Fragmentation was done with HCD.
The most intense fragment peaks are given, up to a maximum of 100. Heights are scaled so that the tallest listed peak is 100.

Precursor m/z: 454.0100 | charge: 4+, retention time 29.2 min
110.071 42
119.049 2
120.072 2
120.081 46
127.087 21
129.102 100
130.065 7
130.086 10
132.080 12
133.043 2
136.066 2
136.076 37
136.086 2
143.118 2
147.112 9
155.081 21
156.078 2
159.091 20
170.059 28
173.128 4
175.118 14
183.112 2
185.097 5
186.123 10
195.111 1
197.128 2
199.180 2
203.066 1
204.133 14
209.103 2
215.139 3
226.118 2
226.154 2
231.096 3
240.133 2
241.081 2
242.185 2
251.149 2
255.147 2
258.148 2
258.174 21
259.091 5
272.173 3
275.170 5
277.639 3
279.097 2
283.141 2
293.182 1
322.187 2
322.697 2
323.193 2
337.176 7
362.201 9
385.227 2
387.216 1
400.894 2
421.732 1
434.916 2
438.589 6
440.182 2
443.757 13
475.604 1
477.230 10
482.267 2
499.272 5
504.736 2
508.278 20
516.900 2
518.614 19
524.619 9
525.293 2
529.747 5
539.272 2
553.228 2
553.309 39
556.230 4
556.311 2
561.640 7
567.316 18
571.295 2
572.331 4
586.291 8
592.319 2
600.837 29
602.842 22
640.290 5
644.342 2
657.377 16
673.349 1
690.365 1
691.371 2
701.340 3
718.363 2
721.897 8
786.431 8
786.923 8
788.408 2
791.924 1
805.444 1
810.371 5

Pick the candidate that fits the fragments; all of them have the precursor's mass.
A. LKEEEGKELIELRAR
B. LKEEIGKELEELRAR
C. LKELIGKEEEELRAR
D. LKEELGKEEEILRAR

B.

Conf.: firm, 99%
What each peak is: y1 175.118, b2 242.185, y4^2+ 258.174, y5^2+ 322.697, y3-NH3 385.227, y6^2+ 387.216, y10^3+ 400.894, y11^3+ 438.589, y7^2+ 443.757, b4-H2O 482.267, y8-H2O^2+ 499.272, y8^2+ 508.278, y13^3+ 524.619, y14^3+ 567.316, y9^2+ 572.331, y10-NH3^2+ 592.319, y10^2+ 600.837, y11^2+ 657.377, y12^2+ 721.897, y13^2+ 786.431